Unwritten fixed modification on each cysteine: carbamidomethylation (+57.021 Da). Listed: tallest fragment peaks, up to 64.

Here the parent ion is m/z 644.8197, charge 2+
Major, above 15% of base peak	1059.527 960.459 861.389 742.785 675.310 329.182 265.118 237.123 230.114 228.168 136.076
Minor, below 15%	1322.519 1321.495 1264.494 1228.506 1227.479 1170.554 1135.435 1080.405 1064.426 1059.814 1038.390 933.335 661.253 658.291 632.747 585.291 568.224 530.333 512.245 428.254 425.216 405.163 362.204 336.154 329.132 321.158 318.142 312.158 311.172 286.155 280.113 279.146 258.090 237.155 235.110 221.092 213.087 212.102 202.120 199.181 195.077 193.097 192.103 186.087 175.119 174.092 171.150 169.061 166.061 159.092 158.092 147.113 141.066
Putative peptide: TQVVWYSSYR
ID confidence: 99%
Runners-up: n/a
Modifications: none
Elemental formula: C60H85N15O17
Calculated monoisotopic mass: 1287.6248 Da
Cleavages seen: 7 of 9
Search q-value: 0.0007
Observed mass: 1287.625 Da
Termini: one end was not made by the enzyme
Order not fixed by the main ion series: T1-Q2, S8-Y9
Fragment assignments: [(136.076, "imm. Y"), (158.092, "y1-NH3"), (159.092, "imm. W"), (175.119, "y1"), (202.120, "a2"), (212.102, "b2-H2O"), (213.087, "b2-NH3"), (230.114, "b2"), (286.155, "VW internal"), (311.172, "b3-H2O"), (312.158, "b3-NH3"), (321.158, "y2-NH3"), (329.182, "b3"), (425.216, "y3"), (428.254, "b4"), (512.245, "y4"), (585.291, "y9-H2O++"), (675.310, "y5"), (861.389, "y6"), (960.459, "y7"), (1059.527, "y8"), (1170.554, "y9-NH3")]

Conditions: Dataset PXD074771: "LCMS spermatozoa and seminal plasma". Sample origin: Equus caballus. Sample details: material: spermatozoa (semen pellet). The digest was prepared with trypsin. Spectra were acquired by HCD fragmentation; the instrument was Q Exactive HF.